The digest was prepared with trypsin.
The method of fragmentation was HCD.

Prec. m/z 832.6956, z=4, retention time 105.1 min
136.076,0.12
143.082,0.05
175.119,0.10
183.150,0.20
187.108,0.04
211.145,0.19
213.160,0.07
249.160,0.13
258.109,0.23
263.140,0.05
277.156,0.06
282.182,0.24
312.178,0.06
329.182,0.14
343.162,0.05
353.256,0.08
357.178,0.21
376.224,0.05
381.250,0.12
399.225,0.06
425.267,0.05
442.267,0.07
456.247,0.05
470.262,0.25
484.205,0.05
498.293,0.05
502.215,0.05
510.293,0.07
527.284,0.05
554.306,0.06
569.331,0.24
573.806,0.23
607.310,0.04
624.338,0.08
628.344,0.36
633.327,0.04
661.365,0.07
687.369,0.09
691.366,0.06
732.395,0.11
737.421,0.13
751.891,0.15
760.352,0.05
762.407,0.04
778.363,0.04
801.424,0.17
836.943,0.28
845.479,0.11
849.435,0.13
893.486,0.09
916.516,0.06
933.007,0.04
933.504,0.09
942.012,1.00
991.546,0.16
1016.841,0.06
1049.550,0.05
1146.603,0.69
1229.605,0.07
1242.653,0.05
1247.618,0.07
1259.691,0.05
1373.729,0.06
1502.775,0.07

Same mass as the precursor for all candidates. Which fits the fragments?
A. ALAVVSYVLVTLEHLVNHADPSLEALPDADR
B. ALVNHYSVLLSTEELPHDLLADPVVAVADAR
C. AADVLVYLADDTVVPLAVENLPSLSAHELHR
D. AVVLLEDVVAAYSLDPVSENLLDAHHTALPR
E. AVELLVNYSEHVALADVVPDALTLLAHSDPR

Answer: C
Matched b and y ions per candidate: 1 for A, 1 for B, 31 for C, 2 for D and 1 for E.

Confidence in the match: 99%
Annotated peaks: {"136.076": "imm(Y)", "143.082": "b2", "175.119": "y1", "183.150": "internal-PL-CO", "211.145": "internal-PL", "213.160": "internal-VL", "249.160": "internal-YL-CO", "258.109": "b3", "263.140": "internal-VY", "277.156": "internal-YL", "282.182": "internal-PLA", "312.178": "y2", "329.182": "a4", "343.162": "internal-VEN", "357.178": "b4", "376.224": "internal-LVY", "381.250": "internal-VPLA", "399.225": "internal-ADVL", "425.267": "y3", "442.267": "a5", "456.247": "internal-VENL", "470.262": "b5", "510.293": "internal-PLAVE", "554.306": "y4", "569.331": "b6", "573.806": "y10^2", "624.338": "internal-PLAVEN", "628.344": "y17^3", "661.365": "y18^3", "687.369": "y12^2", "691.366": "y5", "732.395": "b7", "751.891": "y13^2", "762.407": "y6", "801.424": "y14^2", "836.943": "y15^2", "845.479": "b8", "849.435": "y7", "893.486": "y16^2", "916.516": "b9", "933.007": "y17-H2O^2", "933.504": "y17-NH3^2", "942.012": "y17^2", "991.546": "y18^2", "1049.550": "y9", "1146.603": "y10", "1229.605": "b12-H2O", "1242.653": "y11-NH3", "1247.618": "b12", "1259.691": "y11", "1373.729": "y12", "1502.775": "y13"}